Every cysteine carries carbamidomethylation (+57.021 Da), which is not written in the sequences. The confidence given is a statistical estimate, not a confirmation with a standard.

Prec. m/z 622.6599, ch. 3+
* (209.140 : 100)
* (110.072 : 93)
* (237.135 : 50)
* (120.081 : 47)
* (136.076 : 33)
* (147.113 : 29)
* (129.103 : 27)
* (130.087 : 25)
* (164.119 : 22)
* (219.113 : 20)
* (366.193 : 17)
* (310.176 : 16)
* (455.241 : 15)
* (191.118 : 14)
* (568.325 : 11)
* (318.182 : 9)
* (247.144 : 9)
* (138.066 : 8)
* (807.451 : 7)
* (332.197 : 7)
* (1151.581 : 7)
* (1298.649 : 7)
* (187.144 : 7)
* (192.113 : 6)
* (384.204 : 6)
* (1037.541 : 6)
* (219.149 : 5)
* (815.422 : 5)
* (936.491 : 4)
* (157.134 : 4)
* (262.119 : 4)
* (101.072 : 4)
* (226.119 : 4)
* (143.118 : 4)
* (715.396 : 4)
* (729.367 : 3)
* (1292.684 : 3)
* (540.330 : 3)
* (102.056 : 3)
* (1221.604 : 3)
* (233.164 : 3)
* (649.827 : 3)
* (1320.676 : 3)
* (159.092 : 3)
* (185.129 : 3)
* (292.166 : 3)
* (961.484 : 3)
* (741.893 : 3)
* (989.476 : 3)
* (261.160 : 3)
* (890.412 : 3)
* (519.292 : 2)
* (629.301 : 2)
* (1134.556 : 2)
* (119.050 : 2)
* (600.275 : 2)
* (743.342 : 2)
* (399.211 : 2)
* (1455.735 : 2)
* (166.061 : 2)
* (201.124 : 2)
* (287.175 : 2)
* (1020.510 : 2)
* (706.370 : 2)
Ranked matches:
* HVFAIFNTEQRNVYK: 0.80
* HVFALFNTEQRNVYK: 0.20
I/L variants: identical fragment masses.
Precursor neutral mass: 1864.958 Da
Ions assigned (best match):
| m/z | ion |
|---|---|
| 101.072 | imm. Q |
| 102.056 | imm. E |
| 110.072 | imm. H |
| 120.081 | imm. F |
| 129.103 | y1-H2O |
| 130.087 | y1-NH3 |
| 136.076 | imm. Y |
| 147.113 | y1 |
| 157.134 | int AI-CO |
| 185.129 | int AI |
| 191.118 | int FA-CO |
| 209.140 | a2 |
| 219.113 | int FA |
| 219.149 | int VF-CO |
| 233.164 | int IF-CO |
| 237.135 | b2 |
| 247.144 | int VF |
| 261.160 | int IF |
| 262.119 | int FN |
| 292.166 | y2-H2O |
| 310.176 | y2 |
| 318.182 | int VFA |
| 332.197 | int FAI |
| 366.193 | b3-H2O |
| 384.204 | b3 |
| 399.211 | int QRN |
| 455.241 | b4 |
| 540.330 | a5 |
| 568.325 | b5 |
| 649.827 | y10++ |
| 706.370 | y11++ |
| 715.396 | b6 |
| 729.367 | b12++ |
| 741.893 | y12++ |
| 807.451 | y6 |
| 815.422 | y13++ |
| 936.491 | y7 |
| 1020.510 | y8-NH3 |
| 1037.541 | y8 |
| 1134.556 | y9-NH3 |
| 1151.581 | y9 |
| 1298.649 | y10 |

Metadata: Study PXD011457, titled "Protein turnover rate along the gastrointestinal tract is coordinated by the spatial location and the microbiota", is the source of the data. This one is from Mus musculus. Sample details: fraction: SAX fraction pH 11. The enzyme used for digestion was trypsin. Fragmentation: HCD.